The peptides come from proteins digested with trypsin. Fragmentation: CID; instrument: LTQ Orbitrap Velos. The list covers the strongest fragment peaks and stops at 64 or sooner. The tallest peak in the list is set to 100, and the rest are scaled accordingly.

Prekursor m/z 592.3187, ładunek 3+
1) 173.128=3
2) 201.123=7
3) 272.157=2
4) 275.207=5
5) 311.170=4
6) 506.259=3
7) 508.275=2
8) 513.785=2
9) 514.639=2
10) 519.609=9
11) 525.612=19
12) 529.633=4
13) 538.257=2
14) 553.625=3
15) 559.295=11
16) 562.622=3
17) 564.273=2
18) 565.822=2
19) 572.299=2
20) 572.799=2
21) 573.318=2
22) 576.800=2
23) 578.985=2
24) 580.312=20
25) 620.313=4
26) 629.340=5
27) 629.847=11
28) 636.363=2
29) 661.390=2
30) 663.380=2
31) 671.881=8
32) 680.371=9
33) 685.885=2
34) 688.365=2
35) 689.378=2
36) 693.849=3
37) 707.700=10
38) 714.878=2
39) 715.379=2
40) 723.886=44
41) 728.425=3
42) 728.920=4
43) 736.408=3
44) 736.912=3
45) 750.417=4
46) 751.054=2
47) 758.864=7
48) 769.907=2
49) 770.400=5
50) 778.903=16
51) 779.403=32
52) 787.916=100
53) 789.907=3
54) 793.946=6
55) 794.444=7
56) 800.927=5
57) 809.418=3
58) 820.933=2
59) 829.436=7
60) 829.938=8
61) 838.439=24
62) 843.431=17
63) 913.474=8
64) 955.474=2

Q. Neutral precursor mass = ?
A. The calculation (m/z − 1.00728) × 3 returns 1773.934 Da.

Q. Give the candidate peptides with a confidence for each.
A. VTQSTVDEIIADLDKK
Confidence: 99%
Alternatives: none

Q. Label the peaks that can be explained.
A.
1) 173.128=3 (a2)
2) 201.123=7 (b2)
3) 272.157=2 (?)
4) 275.207=5 (y2)
5) 311.170=4 (b3-H2O)
6) 506.259=3 (?)
7) 508.275=2 (?)
8) 513.785=2 (?)
9) 514.639=2 (?)
10) 519.609=9 (?)
11) 525.612=19 (y14+++)
12) 529.633=4 (?)
13) 538.257=2 (?)
14) 553.625=3 (?)
15) 559.295=11 (y15+++)
16) 562.622=3 (?)
17) 564.273=2 (?)
18) 565.822=2 (?)
19) 572.299=2 (?)
20) 572.799=2 (?)
21) 573.318=2 (?)
22) 576.800=2 (?)
23) 578.985=2 (?)
24) 580.312=20 (y10++)
25) 620.313=4 (?)
26) 629.340=5 (?)
27) 629.847=11 (y11++)
28) 636.363=2 (?)
29) 661.390=2 (?)
30) 663.380=2 (?)
31) 671.881=8 (?)
32) 680.371=9 (y12++)
33) 685.885=2 (?)
34) 688.365=2 (?)
35) 689.378=2 (y6)
36) 693.849=3 (?)
37) 707.700=10 (?)
38) 714.878=2 (y13-H2O++)
39) 715.379=2 (y13-NH3++)
40) 723.886=44 (y13++)
41) 728.425=3 (?)
42) 728.920=4 (?)
43) 736.408=3 (?)
44) 736.912=3 (?)
45) 750.417=4 (?)
46) 751.054=2 (?)
47) 758.864=7 (?)
48) 769.907=2 (?)
49) 770.400=5 (?)
50) 778.903=16 (y14-H2O++)
51) 779.403=32 (y14-NH3++)
52) 787.916=100 (y14++)
53) 789.907=3 (?)
54) 793.946=6 (?)
55) 794.444=7 (?)
56) 800.927=5 (?)
57) 809.418=3 (?)
58) 820.933=2 (?)
59) 829.436=7 (y15-H2O++)
60) 829.938=8 (y15-H2O++ iso1)
61) 838.439=24 (y15++)
62) 843.431=17 (?)
63) 913.474=8 (?)
64) 955.474=2 (b9-H2O)